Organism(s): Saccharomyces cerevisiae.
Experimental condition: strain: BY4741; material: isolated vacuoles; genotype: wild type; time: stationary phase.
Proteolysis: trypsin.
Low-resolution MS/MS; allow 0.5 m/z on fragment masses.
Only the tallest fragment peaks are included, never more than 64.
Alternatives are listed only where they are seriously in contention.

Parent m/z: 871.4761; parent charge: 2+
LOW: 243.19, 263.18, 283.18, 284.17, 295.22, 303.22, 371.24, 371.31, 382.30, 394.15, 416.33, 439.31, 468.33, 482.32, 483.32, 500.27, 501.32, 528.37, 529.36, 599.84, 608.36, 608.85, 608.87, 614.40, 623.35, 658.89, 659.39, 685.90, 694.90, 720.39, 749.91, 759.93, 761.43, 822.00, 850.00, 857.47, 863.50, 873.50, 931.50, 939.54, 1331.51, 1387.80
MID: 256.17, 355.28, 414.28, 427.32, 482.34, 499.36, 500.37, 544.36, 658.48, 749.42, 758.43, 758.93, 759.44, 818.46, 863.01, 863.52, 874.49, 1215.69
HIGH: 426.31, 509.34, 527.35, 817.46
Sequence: LLQATPSTISADQIQR (99%)
PTMs: none | Calculated mass: 1740.9370 Da | Mass error: +0.4 ppm | Share of listed intensity explained: 51% | Bonds covered: 9 of 15 | Protein: Vacuolar zinc transporter ZRC1 (ZRC1, P20107) | Protein positions: 294-309 | Taxon: Saccharomyces cerevisiae | Measured neutral mass: 1740.938 Da | Order not shown by the fragments: P6-I9, S10-A11, Q15-R16
What each peak is:
y2: 303.22
b3: 355.28
y3: 416.33
b4: 426.31
b4 iso1: 427.32
a5: 499.36
b5-H2O: 509.34
b5: 527.35
b5 iso1: 528.37
y4: 544.36
y11++: 608.36
y12++: 658.89
y5: 659.39
y14-H2O++: 749.42
y14++: 758.43
y7: 817.46
y7 iso1: 818.46
y11: 1215.69
y13: 1387.80